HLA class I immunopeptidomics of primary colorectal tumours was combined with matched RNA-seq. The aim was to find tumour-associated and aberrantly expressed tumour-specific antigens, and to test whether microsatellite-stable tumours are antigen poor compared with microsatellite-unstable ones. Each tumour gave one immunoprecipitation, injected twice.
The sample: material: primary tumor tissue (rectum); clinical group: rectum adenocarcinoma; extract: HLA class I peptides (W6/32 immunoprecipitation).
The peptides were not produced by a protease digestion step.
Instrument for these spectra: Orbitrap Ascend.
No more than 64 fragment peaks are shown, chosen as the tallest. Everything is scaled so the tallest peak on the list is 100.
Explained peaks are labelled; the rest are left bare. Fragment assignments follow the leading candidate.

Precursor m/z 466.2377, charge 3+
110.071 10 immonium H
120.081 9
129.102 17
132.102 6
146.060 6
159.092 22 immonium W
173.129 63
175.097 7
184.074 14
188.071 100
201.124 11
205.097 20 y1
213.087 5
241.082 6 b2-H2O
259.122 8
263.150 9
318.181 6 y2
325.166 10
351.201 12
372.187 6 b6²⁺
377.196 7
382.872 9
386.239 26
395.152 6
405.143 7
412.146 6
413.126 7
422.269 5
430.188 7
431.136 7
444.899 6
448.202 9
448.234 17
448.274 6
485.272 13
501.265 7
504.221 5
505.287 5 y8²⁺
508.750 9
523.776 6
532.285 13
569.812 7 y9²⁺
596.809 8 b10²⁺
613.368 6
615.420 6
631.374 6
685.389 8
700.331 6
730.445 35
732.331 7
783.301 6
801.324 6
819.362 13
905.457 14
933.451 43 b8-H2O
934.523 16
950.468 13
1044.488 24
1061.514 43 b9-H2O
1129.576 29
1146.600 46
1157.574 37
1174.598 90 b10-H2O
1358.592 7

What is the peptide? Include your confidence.
EEEARKAHQLW, probability 99%

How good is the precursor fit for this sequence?
The m/z calculates to 466.2371, so the error is +1.3 ppm.